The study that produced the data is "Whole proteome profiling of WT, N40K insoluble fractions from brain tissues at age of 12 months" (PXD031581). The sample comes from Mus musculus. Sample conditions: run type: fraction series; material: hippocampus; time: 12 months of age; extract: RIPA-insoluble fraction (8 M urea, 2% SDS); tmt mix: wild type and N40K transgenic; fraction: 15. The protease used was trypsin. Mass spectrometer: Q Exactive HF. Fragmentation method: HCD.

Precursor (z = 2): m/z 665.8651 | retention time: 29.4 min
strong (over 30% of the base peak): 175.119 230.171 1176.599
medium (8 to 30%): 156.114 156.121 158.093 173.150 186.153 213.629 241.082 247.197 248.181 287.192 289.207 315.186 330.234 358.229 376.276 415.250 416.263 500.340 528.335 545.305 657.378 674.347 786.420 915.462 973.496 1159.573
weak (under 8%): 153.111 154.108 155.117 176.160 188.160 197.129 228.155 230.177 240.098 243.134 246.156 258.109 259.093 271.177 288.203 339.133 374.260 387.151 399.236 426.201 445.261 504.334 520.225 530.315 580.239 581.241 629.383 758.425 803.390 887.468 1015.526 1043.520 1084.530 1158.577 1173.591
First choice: [+229.1629]-QGLEEEQLR
Posterior probability: 99%
Formula: C53[13C]4H96N15[15N]O20 | Theoretical neutral mass: 1329.7091 Da | Bond coverage: 8 of 8 | Protein match: Trichohyalin (Tchh, A0A0B4J1F9) | Residues the ladder does not order: none
Assignments: 158.09 (y1-NH3); 175.12 (y1); 230.17 (whole tag); 271.18 (y2-NH3); 288.20 (y2); 330.23 (a1); 358.23 (b1); 387.15 (int(EEQ)); 399.24 (y3-NH3); 415.25 (b2); 416.26 (y3); 500.34 (a3); 528.34 (b3); 545.31 (y4); 629.38 (a4); 657.38 (b4); 674.35 (y5); 758.43 (a5); 786.42 (b5); 803.39 (y6); 887.47 (a6); 915.46 (b6); 973.50 (y8); 1015.53 (a7); 1043.52 (b7)